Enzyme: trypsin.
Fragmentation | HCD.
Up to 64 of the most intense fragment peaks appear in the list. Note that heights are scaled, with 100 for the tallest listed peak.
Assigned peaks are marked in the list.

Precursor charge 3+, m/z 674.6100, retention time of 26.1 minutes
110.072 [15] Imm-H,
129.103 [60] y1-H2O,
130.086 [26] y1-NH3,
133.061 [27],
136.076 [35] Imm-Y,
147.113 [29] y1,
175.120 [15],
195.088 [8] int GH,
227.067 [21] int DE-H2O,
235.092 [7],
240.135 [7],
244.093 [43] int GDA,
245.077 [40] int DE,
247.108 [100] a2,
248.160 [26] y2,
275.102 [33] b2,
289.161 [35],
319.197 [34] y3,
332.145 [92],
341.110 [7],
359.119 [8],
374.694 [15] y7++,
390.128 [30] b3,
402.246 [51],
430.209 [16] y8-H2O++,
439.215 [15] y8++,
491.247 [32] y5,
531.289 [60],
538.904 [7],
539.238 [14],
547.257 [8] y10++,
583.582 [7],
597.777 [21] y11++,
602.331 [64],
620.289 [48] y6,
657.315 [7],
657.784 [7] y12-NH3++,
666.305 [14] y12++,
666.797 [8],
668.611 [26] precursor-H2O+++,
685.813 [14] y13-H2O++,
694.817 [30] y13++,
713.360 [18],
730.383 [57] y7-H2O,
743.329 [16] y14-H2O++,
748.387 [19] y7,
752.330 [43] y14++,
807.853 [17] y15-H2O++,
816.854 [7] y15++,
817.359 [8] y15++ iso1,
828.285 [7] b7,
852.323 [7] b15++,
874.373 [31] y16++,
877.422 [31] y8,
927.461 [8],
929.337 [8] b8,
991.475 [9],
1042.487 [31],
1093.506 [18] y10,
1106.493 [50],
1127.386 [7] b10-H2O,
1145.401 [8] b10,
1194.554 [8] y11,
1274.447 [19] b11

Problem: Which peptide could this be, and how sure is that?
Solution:
1. [Gln->pyro-Glu]-QYDEDGHTSEEKEGDATK (99%)

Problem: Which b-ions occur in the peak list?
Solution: b2, b3, b7, b8, b10, b11 and b15.

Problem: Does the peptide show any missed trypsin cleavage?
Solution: The chain stayed uncut after K12, which makes 1.

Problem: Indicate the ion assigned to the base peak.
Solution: mz=247.108; ion=a2; description=the first 2 residues (QY), charge 1+, minus CO

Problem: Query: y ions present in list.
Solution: y1, y2, y3, y5, y6, y7, y8, y10, y11, y12, y13, y14, y15 and y16.